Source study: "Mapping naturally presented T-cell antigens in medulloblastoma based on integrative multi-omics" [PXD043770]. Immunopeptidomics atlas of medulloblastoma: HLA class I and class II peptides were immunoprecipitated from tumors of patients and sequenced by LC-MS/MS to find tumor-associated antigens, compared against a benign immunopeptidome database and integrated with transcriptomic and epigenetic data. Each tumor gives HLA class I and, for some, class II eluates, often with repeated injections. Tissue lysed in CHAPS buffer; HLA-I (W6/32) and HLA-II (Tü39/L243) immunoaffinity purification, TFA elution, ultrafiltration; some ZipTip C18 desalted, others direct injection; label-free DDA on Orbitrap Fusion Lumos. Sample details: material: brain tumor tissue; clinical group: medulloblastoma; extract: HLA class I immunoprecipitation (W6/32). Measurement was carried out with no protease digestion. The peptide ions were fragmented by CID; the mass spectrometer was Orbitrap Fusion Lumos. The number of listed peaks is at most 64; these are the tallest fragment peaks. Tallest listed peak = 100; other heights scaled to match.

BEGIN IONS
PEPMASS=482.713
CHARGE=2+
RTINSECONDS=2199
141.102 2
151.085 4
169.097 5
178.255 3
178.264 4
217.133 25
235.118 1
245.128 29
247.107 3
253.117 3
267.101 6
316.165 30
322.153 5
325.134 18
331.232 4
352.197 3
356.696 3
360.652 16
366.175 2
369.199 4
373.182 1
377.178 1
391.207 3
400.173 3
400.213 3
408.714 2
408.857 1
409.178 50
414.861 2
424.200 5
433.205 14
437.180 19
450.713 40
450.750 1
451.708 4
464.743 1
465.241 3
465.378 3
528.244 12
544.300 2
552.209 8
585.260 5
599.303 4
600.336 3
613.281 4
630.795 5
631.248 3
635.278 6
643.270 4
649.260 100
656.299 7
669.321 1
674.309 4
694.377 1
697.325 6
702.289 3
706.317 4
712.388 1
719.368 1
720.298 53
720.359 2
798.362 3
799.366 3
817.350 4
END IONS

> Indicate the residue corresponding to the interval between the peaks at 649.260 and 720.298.
Here the gap is 71.038, a match for alanine (A) with its residue mass of 71.037.

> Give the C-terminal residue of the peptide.
M = methionine.

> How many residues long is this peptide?
Its length is 8 residues.

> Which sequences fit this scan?
FPAPDDRM[+15.9949]
Chance of being right: 0.99
Close rivals: n/a

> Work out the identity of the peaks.
int PA-CO (141.102) | int PA (169.097) | a2 (217.133) | b2 (245.128) | b3 (316.165) | y2 (322.153) | y5^2 (325.134) | y6^2 (360.652) | y3-CH4SO (373.182) | y7-CH4SO^2 (377.178) | y7-H2O^2 (400.173) | y7^2 (409.178) | y3 (437.180) | prec-CH4SO^2 (450.713) | b5 (528.244) | y4 (552.209) | y5-CH4SO (585.260) | y5-H2O (631.248) | b6 (643.270) | y5 (649.260) | y6-CH4SO (656.299) | y6-H2O (702.289) | y6 (720.298) | b7 (799.366) | y7 (817.350)

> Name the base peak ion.
The ion at m/z 649.260 is y5, corresponding to the last 5 residues (PDDRM), charge 1+.

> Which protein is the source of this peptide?
Insulin-like growth factor-binding protein-like 1 (IGFBPL1, Q8WX77), residues 271 to 278.

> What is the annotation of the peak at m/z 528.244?
The peak at m/z 528.244 is assigned to b5, which represents the first 5 residues (FPAPD), charge 1+.

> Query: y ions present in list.
y2, y3, y4, y5, y6 and y7.